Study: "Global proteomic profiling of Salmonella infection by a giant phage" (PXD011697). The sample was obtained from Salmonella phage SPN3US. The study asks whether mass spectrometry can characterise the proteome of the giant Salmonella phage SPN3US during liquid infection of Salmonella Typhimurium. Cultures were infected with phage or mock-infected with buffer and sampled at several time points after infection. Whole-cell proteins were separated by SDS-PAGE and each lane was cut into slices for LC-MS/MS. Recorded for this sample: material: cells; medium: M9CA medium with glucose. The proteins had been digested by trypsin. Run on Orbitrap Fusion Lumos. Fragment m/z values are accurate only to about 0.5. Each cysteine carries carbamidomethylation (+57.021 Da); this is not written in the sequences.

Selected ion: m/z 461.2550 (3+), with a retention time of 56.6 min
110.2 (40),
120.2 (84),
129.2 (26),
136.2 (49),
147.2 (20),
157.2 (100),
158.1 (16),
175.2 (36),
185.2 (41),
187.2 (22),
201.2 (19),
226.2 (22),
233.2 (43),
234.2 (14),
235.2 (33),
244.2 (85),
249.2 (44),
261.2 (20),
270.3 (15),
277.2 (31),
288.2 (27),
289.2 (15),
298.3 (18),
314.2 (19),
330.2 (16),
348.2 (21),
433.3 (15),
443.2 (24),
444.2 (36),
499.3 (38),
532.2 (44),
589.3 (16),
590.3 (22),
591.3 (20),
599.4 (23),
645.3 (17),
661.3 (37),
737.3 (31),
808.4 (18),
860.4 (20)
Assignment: ALAEHGIVFGE[Methyl]PK
Estimated probability: 0.85
Formula: C64H100N16O18
Calculated mass: 1380.7402 Da
Cleavages seen: 6 of 12
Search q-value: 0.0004
Precursor neutral mass: 1380.743 Da
What each peak is:
m/z 157.2: a2
m/z 244.2: y2
m/z 120.2: imm. F
m/z 185.2: b2
m/z 110.2: imm. H
m/z 499.3: y9^2
m/z 444.2: y4
m/z 129.2: y1-H2O
m/z 599.4: y11^2
m/z 226.2: y2-H2O
m/z 147.2: y1
m/z 860.4: y8